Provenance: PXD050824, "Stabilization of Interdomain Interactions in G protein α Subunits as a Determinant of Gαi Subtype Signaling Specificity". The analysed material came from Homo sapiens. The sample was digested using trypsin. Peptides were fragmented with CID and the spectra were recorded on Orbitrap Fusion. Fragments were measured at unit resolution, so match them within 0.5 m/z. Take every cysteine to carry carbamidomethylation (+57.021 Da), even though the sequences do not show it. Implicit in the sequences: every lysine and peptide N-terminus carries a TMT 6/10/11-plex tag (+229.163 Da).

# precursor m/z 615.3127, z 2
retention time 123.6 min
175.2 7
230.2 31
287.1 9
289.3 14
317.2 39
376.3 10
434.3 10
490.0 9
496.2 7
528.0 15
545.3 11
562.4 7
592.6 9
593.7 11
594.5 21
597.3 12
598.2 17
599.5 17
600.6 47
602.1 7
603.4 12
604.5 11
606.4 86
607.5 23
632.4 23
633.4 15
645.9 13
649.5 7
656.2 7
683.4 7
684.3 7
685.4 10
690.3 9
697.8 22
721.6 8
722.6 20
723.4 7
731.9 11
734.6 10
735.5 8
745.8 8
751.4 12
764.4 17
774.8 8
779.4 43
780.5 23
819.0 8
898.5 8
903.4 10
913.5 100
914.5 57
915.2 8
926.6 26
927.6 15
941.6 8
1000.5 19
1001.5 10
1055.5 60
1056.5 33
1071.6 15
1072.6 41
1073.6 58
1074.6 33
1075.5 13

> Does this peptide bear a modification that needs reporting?
No.

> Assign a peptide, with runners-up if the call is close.
SPMSFFER (confident, 99%)

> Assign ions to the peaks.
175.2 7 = y1
230.2 31 = ?
287.1 9 = y2-17
289.3 14 = a1
317.2 39 = b1
376.3 10 = ?
434.3 10 = y3-17
490.0 9 = ?
496.2 7 = ?
528.0 15 = ?
545.3 11 = b3
562.4 7 = ?
592.6 9 = ?
593.7 11 = ?
594.5 21 = ?
597.3 12 = ?
598.2 17 = ?
599.5 17 = ?
600.6 47 = ?
602.1 7 = ?
603.4 12 = ?
604.5 11 = ?
606.4 86 = precursor-18^2
607.5 23 = ?
632.4 23 = b4
633.4 15 = ?
645.9 13 = ?
649.5 7 = ?
656.2 7 = ?
683.4 7 = ?
684.3 7 = ?
685.4 10 = y5
690.3 9 = ?
697.8 22 = ?
721.6 8 = ?
722.6 20 = ?
723.4 7 = ?
731.9 11 = ?
734.6 10 = ?
735.5 8 = ?
745.8 8 = ?
751.4 12 = a5
764.4 17 = ?
774.8 8 = ?
779.4 43 = b5
780.5 23 = b5 M+1
819.0 8 = ?
898.5 8 = a6
903.4 10 = ?
913.5 100 = y7
914.5 57 = y7 M+1
915.2 8 = ?
926.6 26 = b6
927.6 15 = b6 M+1
941.6 8 = ?
1000.5 19 = ?
1001.5 10 = ?
1055.5 60 = b7
1056.5 33 = b7 M+1
1071.6 15 = ?
1072.6 41 = ?
1073.6 58 = ?
1074.6 33 = ?
1075.5 13 = ?

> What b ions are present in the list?
b1, b3, b4, b5, b6 and b7.

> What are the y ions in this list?
y1, y5 and y7.

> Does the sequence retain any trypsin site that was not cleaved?
No.

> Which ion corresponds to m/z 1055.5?
Peak at m/z 1055.5, assigned b7: the first 7 residues (SPMSFFE), charge 1+.